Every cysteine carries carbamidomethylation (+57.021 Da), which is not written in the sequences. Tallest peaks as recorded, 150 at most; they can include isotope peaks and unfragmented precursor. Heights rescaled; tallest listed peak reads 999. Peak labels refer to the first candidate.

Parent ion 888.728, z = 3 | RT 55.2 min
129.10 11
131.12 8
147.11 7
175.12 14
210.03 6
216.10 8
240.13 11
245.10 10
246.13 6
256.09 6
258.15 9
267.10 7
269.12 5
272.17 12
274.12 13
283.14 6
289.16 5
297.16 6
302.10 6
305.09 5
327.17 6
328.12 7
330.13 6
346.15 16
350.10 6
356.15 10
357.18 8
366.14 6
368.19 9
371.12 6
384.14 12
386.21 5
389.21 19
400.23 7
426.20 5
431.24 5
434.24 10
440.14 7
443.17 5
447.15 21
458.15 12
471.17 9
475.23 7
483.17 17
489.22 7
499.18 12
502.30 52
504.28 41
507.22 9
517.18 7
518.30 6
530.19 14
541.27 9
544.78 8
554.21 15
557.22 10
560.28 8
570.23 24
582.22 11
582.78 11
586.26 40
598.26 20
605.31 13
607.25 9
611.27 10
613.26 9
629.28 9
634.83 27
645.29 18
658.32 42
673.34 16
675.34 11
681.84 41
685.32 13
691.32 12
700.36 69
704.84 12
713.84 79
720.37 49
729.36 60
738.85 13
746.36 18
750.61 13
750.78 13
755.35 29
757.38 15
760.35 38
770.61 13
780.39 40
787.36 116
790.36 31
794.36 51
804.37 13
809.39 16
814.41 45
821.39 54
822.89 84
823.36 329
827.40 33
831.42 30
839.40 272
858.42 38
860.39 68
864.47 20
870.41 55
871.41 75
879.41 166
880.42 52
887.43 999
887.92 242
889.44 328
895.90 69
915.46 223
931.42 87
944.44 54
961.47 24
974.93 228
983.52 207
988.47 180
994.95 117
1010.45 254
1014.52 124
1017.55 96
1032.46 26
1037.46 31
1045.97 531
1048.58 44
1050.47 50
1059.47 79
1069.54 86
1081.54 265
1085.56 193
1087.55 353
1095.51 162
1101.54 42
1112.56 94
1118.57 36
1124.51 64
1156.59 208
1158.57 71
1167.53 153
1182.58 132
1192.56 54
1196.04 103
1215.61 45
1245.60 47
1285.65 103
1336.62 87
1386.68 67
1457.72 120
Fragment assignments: 915.46 (y7), 1156.59 (y10), 1085.56 (y9), 1167.53 (y21^2), 1014.52 (y8), 1457.72 (y13), 994.95 (y18^2), 787.36 (y6), 1285.65 (y11), 1196.04 (y22^2), 1059.47 (y19^2), 871.41 (y16-NH3^2), 1386.68 (y12), 729.36 (y13^2), 944.44 (y17^2), 1050.47 (y19-H2O^2), 720.37 (y13-H2O^2), 658.32 (y5), 175.12 (y1), 274.12 (b2), 685.32 (y12-NH3^2), 272.17 (y2), 400.23 (y3), 302.10 (int(EN[Deamidated]G)), 246.13 (a2), 305.09 (int(CGS))
Matches:
1) LCGSEETEN[Deamidated]GEATEAAVKEEEQPR (50%)
2) something else (50%)
Measured neutral mass: 2663.162 Da

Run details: Species listed for the study: Homo sapiens and Toxoplasma gondii RH. Sample details: strain: RH AP2XII-1 mAID / AP2XI-2 mAID; material: infected human foreskin fibroblast cells; genotype: AP2XII-1 and AP2XI-2 conditional double knockdown (auxin-inducible degron); treatment: indole-3-acetic acid (AP2 depletion); time: 48 h; medium: DMEM with 10% fetal bovine serum. For digestion, trypsin was used. The instrument was Q Exactive HF.